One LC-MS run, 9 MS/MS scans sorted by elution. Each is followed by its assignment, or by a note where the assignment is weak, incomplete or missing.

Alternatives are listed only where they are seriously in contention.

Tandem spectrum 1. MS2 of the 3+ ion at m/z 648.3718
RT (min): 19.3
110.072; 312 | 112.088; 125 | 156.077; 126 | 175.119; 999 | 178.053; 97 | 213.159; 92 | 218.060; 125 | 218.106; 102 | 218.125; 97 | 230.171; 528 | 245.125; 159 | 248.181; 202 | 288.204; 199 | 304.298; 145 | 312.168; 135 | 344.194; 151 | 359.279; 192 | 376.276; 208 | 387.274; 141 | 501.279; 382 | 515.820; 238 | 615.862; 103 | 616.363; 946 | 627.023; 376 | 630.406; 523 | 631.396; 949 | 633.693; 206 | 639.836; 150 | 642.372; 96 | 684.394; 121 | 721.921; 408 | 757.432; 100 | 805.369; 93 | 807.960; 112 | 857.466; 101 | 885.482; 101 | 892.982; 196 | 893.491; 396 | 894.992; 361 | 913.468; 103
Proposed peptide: [TMT6plex]-SGTTPK[TMT6plex]PVTN[Deamidated]ATPGR
Assignment confidence: moderate
Also possible: none in contention
Marked peaks:
110.072; 312 <unassigned> | 112.088; 125 <imm(R-NH3)> | 156.077; 126 <unassigned> | 175.119; 999 <y1> | 178.053; 97 <unassigned> | 213.159; 92 <unassigned> | 218.060; 125 <unassigned> | 218.106; 102 <unassigned> | 218.125; 97 <unassigned> | 230.171; 528 <cleaved tag> | 245.125; 159 <unassigned> | 248.181; 202 <unassigned> | 288.204; 199 <unassigned> | 304.298; 145 <unassigned> | 312.168; 135 <y3-NH3> | 344.194; 151 <unassigned> | 359.279; 192 <unassigned> | 376.276; 208 <unassigned> | 387.274; 141 <unassigned> | 501.279; 382 <y5> | 515.820; 238 <b6²⁺> | 615.862; 103 <unassigned> | 616.363; 946 <unassigned> | 627.023; 376 <unassigned> | 630.406; 523 <unassigned> | 631.396; 949 <unassigned> | 633.693; 206 <unassigned> | 639.836; 150 <unassigned> | 642.372; 96 <prec-H2O³⁺> | 684.394; 121 <y11²⁺> | 721.921; 408 <b10²⁺> | 757.432; 100 <b11²⁺> | 805.369; 93 <unassigned> | 807.960; 112 <b12²⁺> | 857.466; 101 <unassigned> | 885.482; 101 <unassigned> | 892.982; 196 <unassigned> | 893.491; 396 <unassigned> | 894.992; 361 <unassigned> | 913.468; 103 <y9>

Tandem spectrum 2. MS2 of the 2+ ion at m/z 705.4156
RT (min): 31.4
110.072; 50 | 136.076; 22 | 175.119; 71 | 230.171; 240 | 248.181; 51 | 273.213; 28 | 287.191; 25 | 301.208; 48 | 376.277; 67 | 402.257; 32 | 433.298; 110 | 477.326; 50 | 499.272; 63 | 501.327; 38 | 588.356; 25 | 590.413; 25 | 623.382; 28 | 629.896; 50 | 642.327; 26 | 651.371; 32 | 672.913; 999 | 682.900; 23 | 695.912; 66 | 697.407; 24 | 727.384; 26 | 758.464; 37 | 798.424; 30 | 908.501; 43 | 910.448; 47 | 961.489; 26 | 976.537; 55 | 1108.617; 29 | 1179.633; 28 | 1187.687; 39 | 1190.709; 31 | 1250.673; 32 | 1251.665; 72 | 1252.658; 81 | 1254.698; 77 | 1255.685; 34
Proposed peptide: [TMT6plex]-M[Oxidation]EAELITK[TMT6plex] as its M+1 isotope
Assignment confidence: very low
Also possible: none in contention
Marked peaks:
110.072; 50 <unassigned> | 136.076; 22 <unassigned> | 175.119; 71 <unassigned> | 230.171; 240 <cleaved tag> | 248.181; 51 <unassigned> | 273.213; 28 <unassigned> | 287.191; 25 <unassigned> | 301.208; 48 <unassigned> | 376.277; 67 <y1> | 402.257; 32 <unassigned> | 433.298; 110 <unassigned> | 477.326; 50 <y2> | 499.272; 63 <unassigned> | 501.327; 38 <unassigned> | 588.356; 25 <unassigned> | 590.413; 25 <y3> | 623.382; 28 <unassigned> | 629.896; 50 <unassigned> | 642.327; 26 <b4-CH4SO> | 651.371; 32 <unassigned> | 672.913; 999 <prec-CH4SO²⁺> | 682.900; 23 <unassigned> | 695.912; 66 <prec-H2O²⁺> | 697.407; 24 <unassigned> | 727.384; 26 <unassigned> | 758.464; 37 <unassigned> | 798.424; 30 <unassigned> | 908.501; 43 <unassigned> | 910.448; 47 <unassigned> | 961.489; 26 <unassigned> | 976.537; 55 <unassigned> | 1108.617; 29 <unassigned> | 1179.633; 28 <unassigned> | 1187.687; 39 <unassigned> | 1190.709; 31 <unassigned> | 1250.673; 32 <unassigned> | 1251.665; 72 <unassigned> | 1252.658; 81 <unassigned> | 1254.698; 77 <unassigned> | 1255.685; 34 <unassigned>

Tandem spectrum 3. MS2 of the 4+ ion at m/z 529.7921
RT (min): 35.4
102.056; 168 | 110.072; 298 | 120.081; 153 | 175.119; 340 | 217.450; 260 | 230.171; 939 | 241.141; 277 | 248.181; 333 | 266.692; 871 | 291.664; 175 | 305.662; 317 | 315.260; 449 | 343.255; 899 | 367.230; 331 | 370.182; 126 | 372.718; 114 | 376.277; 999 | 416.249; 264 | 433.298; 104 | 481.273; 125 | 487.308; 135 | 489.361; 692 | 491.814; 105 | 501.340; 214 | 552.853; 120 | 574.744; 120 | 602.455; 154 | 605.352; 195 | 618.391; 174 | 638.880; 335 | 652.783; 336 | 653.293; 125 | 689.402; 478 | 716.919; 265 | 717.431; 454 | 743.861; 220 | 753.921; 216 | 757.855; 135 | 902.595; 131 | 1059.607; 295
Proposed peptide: [TMT6plex]-HNEETGDNVGPLIIK[TMT6plex] + a sodium ion in place of a proton (+21.982 Da) (site open)
Assignment confidence: high
Also possible: none in contention
Protein: CDGSH iron-sulfur domain-containing protein 1 (Cisd1, B0K020)
Residues: 90-104
Marked peaks:
102.056; 168 <imm(E)> | 110.072; 298 <imm(H)> | 120.081; 153 <unassigned> | 175.119; 340 <unassigned> | 217.450; 260 <unassigned> | 230.171; 939 <cleaved tag> | 241.141; 277 <b2²⁺> | 248.181; 333 <unassigned> | 266.692; 871 <unassigned> | 291.664; 175 <unassigned> | 305.662; 317 <b3²⁺> | 315.260; 449 <unassigned> | 343.255; 899 <unassigned> | 367.230; 331 <b1> | 370.182; 126 <b4²⁺> | 372.718; 114 <unassigned> | 376.277; 999 <y1> | 416.249; 264 <unassigned> | 433.298; 104 <unassigned> | 481.273; 125 <b2> | 487.308; 135 <unassigned> | 489.361; 692 <y2> | 491.814; 105 <unassigned> | 501.340; 214 <unassigned> | 552.853; 120 <unassigned> | 574.744; 120 <b8²⁺> | 602.455; 154 <unassigned> | 605.352; 195 <unassigned> | 618.391; 174 <unassigned> | 638.880; 335 <y10²⁺> | 652.783; 336 <b10²⁺> | 653.293; 125 <unassigned> | 689.402; 478 <y11²⁺> | 716.919; 265 <unassigned> | 717.431; 454 <unassigned> | 743.861; 220 <unassigned> | 753.921; 216 <y12²⁺> | 757.855; 135 <b12²⁺> | 902.595; 131 <unassigned> | 1059.607; 295 <unassigned>

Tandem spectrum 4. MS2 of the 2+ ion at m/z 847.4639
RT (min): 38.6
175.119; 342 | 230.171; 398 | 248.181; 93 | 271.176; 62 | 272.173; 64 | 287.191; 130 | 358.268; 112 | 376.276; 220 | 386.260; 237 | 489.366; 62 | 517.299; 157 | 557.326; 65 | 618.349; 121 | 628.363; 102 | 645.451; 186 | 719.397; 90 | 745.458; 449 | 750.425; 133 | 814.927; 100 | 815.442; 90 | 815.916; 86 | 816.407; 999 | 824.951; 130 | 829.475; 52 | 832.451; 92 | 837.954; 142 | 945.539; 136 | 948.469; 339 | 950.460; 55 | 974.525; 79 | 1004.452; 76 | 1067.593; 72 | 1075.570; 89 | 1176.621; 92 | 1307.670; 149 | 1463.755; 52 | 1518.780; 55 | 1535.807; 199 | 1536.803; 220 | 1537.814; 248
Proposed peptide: [TMT6plex]-GVMTTGGDTGLSVIR as its M+1 isotope
Assignment confidence: very high
Also possible: none in contention
Protein: Nuclear pore membrane glycoprotein 210 (Nup210, P11654)
Residues: 501-515
Marked peaks:
175.119; 342 <y1> | 230.171; 398 <cleaved tag> | 248.181; 93 <unassigned> | 271.176; 62 <y2-NH3> | 272.173; 64 <unassigned> | 287.191; 130 <b1> | 358.268; 112 <a2> | 376.276; 220 <unassigned> | 386.260; 237 <b2> | 489.366; 62 <unassigned> | 517.299; 157 <b3> | 557.326; 65 <unassigned> | 618.349; 121 <b4> | 628.363; 102 <unassigned> | 645.451; 186 <unassigned> | 719.397; 90 <b5> | 745.458; 449 <y7> | 750.425; 133 <unassigned> | 814.927; 100 <unassigned> | 815.442; 90 <unassigned> | 815.916; 86 <unassigned> | 816.407; 999 <unassigned> | 824.951; 130 <unassigned> | 829.475; 52 <unassigned> | 832.451; 92 <unassigned> | 837.954; 142 <prec-H2O²⁺> | 945.539; 136 <unassigned> | 948.469; 339 <b8> | 950.460; 55 <unassigned> | 974.525; 79 <y10> | 1004.452; 76 <unassigned> | 1067.593; 72 <unassigned> | 1075.570; 89 <y11> | 1176.621; 92 <y12> | 1307.670; 149 <y13> | 1463.755; 52 <unassigned> | 1518.780; 55 <unassigned> | 1535.807; 199 <unassigned> | 1536.803; 220 <unassigned> | 1537.814; 248 <unassigned>

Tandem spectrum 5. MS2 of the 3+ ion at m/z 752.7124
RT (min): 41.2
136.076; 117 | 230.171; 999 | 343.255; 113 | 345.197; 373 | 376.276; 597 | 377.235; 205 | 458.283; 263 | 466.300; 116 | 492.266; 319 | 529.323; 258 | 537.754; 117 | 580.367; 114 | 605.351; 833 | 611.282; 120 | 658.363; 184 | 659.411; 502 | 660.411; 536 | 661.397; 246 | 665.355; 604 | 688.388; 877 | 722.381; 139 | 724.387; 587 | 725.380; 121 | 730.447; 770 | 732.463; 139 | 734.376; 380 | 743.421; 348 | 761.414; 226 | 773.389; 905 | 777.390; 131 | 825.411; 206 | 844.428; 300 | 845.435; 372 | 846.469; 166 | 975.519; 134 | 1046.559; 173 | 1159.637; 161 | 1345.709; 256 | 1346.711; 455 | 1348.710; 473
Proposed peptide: [TMT6plex]-VHYENN[Deamidated]SPFLTITSM[Oxidation]TR
Assignment confidence: very low
Also possible: [TMT6plex]-VHYEN[Deamidated]NSPFLTITSM[Oxidation]TR - very low
Too few site-determining ions to place the modification firmly.
Marked peaks, assuming the first:
136.076; 117 <imm(Y)> | 230.171; 999 <cleaved tag> | 343.255; 113 <unassigned> | 345.197; 373 <unassigned> | 376.276; 597 <unassigned> | 377.235; 205 <unassigned> | 458.283; 263 <unassigned> | 466.300; 116 <b2> | 492.266; 319 <unassigned> | 529.323; 258 <unassigned> | 537.754; 117 <b7²⁺> | 580.367; 114 <unassigned> | 605.351; 833 <unassigned> | 611.282; 120 <y5> | 658.363; 184 <unassigned> | 659.411; 502 <unassigned> | 660.411; 536 <unassigned> | 661.397; 246 <unassigned> | 665.355; 604 <unassigned> | 688.388; 877 <unassigned> | 722.381; 139 <unassigned> | 724.387; 587 <unassigned> | 725.380; 121 <unassigned> | 730.447; 770 <unassigned> | 732.463; 139 <unassigned> | 734.376; 380 <unassigned> | 743.421; 348 <unassigned> | 761.414; 226 <y7-CH4SO> | 773.389; 905 <unassigned> | 777.390; 131 <unassigned> | 825.411; 206 <y7> | 844.428; 300 <unassigned> | 845.435; 372 <unassigned> | 846.469; 166 <unassigned> | 975.519; 134 <unassigned> | 1046.559; 173 <unassigned> | 1159.637; 161 <unassigned> | 1345.709; 256 <unassigned> | 1346.711; 455 <unassigned> | 1348.710; 473 <unassigned>

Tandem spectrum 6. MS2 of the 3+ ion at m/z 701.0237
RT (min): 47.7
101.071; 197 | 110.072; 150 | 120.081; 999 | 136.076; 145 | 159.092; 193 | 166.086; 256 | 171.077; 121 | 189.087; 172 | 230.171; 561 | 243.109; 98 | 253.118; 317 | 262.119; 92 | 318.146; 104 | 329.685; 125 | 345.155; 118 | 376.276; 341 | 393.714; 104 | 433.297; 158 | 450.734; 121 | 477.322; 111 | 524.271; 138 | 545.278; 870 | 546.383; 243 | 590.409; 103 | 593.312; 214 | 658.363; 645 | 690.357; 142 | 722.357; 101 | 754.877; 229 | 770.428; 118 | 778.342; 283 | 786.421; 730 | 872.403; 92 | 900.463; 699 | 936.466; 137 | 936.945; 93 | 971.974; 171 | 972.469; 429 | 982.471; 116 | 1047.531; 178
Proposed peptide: [TMT6plex]-FTDEYQLYEDIGK[TMT6plex] and a sodium ion in place of a proton (+21.982 Da), position not fixed by the fragments
Assignment confidence: low
Also possible: none in contention
Marked peaks:
101.071; 197 <imm(Q)> | 110.072; 150 <unassigned> | 120.081; 999 <imm(F)> | 136.076; 145 <imm(Y)> | 159.092; 193 <unassigned> | 166.086; 256 <unassigned> | 171.077; 121 <unassigned> | 189.087; 172 <unassigned> | 230.171; 561 <cleaved tag> | 243.109; 98 <unassigned> | 253.118; 317 <unassigned> | 262.119; 92 <unassigned> | 318.146; 104 <unassigned> | 329.685; 125 <unassigned> | 345.155; 118 <unassigned> | 376.276; 341 <y1> | 393.714; 104 <unassigned> | 433.297; 158 <y2> | 450.734; 121 <unassigned> | 477.322; 111 <unassigned> | 524.271; 138 <unassigned> | 545.278; 870 <unassigned> | 546.383; 243 <y3> | 590.409; 103 <unassigned> | 593.312; 214 <b3> | 658.363; 645 <unassigned> | 690.357; 142 <y9²⁺> | 722.357; 101 <b4> | 754.877; 229 <y10²⁺> | 770.428; 118 <unassigned> | 778.342; 283 <unassigned> | 786.421; 730 <unassigned> | 872.403; 92 <unassigned> | 900.463; 699 <unassigned> | 936.466; 137 <unassigned> | 936.945; 93 <unassigned> | 971.974; 171 <unassigned> | 972.469; 429 <unassigned> | 982.471; 116 <unassigned> | 1047.531; 178 <unassigned>

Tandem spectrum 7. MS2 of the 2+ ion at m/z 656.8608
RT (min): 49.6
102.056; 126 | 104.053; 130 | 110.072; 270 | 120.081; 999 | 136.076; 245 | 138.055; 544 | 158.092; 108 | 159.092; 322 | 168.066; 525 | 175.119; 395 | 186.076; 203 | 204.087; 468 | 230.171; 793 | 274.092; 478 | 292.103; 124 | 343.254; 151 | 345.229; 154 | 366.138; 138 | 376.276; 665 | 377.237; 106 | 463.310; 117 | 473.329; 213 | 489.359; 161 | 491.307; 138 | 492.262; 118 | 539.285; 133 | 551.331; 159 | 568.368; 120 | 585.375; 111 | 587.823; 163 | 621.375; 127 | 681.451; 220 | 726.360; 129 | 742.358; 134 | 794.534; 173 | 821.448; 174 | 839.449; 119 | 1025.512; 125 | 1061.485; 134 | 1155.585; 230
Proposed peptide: [TMT6plex]-FN[Deamidated]SFLEGLR
Assignment confidence: very high
Also possible: none in contention
Marked peaks:
102.056; 126 <imm(E)> | 104.053; 130 <unassigned> | 110.072; 270 <unassigned> | 120.081; 999 <imm(F)> | 136.076; 245 <unassigned> | 138.055; 544 <unassigned> | 158.092; 108 <y1-NH3> | 159.092; 322 <unassigned> | 168.066; 525 <unassigned> | 175.119; 395 <y1> | 186.076; 203 <unassigned> | 204.087; 468 <unassigned> | 230.171; 793 <cleaved tag> | 274.092; 478 <unassigned> | 292.103; 124 <unassigned> | 343.254; 151 <unassigned> | 345.229; 154 <y3> | 366.138; 138 <unassigned> | 376.276; 665 <unassigned> | 377.237; 106 <b1> | 463.310; 117 <unassigned> | 473.329; 213 <unassigned> | 489.359; 161 <unassigned> | 491.307; 138 <unassigned> | 492.262; 118 <b2> | 539.285; 133 <unassigned> | 551.331; 159 <unassigned> | 568.368; 120 <unassigned> | 585.375; 111 <unassigned> | 587.823; 163 <unassigned> | 621.375; 127 <unassigned> | 681.451; 220 <unassigned> | 726.360; 129 <b4> | 742.358; 134 <unassigned> | 794.534; 173 <unassigned> | 821.448; 174 <y7> | 839.449; 119 <b5> | 1025.512; 125 <b7> | 1061.485; 134 <unassigned> | 1155.585; 230 <unassigned>

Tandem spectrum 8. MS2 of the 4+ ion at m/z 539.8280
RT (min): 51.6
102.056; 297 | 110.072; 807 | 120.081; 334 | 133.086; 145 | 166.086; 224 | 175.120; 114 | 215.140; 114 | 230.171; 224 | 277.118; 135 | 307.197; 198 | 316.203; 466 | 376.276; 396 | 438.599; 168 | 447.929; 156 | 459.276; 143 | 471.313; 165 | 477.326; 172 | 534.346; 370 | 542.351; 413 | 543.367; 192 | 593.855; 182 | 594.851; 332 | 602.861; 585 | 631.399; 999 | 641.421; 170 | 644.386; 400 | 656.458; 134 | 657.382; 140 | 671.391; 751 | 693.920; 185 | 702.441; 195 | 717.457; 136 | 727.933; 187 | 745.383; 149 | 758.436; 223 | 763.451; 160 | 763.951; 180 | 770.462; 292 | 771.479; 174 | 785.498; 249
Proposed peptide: none found

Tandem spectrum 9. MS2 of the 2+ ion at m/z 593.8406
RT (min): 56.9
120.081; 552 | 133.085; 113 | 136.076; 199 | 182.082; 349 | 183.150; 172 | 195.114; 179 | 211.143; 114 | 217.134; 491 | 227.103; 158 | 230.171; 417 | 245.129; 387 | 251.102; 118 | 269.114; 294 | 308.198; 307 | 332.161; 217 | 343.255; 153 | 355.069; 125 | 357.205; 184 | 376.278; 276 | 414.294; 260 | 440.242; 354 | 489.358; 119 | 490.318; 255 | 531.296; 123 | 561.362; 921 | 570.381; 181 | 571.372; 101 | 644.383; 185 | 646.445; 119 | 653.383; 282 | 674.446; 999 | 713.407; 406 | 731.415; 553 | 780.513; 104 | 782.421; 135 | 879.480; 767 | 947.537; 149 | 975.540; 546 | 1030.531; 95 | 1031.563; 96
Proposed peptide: [TMT6plex]-IAFIPFSY
Assignment confidence: very high
Also possible: none in contention
Protein: Angiotensin-converting enzyme (Ace, P47820)
Residues: 1066-1073
Marked peaks:
120.081; 552 <imm(F)> | 133.085; 113 <unassigned> | 136.076; 199 <imm(Y)> | 182.082; 349 <y1> | 183.150; 172 <unassigned> | 195.114; 179 <unassigned> | 211.143; 114 <unassigned> | 217.134; 491 <unassigned> | 227.103; 158 <unassigned> | 230.171; 417 <cleaved tag> | 245.129; 387 <unassigned> | 251.102; 118 <y2-H2O> | 269.114; 294 <y2> | 308.198; 307 <unassigned> | 332.161; 217 <internal PFS> | 343.255; 153 <b1> | 355.069; 125 <unassigned> | 357.205; 184 <unassigned> | 376.278; 276 <unassigned> | 414.294; 260 <b2> | 440.242; 354 <unassigned> | 489.358; 119 <unassigned> | 490.318; 255 <unassigned> | 531.296; 123 <unassigned> | 561.362; 921 <b3> | 570.381; 181 <unassigned> | 571.372; 101 <unassigned> | 644.383; 185 <unassigned> | 646.445; 119 <unassigned> | 653.383; 282 <unassigned> | 674.446; 999 <b4> | 713.407; 406 <unassigned> | 731.415; 553 <unassigned> | 780.513; 104 <unassigned> | 782.421; 135 <unassigned> | 879.480; 767 <unassigned> | 947.537; 149 <unassigned> | 975.540; 546 <unassigned> | 1030.531; 95 <unassigned> | 1031.563; 96 <unassigned>

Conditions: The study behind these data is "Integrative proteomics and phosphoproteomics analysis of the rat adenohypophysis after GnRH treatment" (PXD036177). This one is from Rattus norvegicus. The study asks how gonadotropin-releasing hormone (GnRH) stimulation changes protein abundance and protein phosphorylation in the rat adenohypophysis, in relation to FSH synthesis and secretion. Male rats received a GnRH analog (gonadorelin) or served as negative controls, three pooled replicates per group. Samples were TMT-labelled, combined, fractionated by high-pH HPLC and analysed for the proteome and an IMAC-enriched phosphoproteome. Recorded for this sample: material: adenohypophysis; multiplexed conditions: negative control and GnRH (gonadorelin) treated. Protease used: trypsin. These are HCD spectra acquired on Q Exactive HF.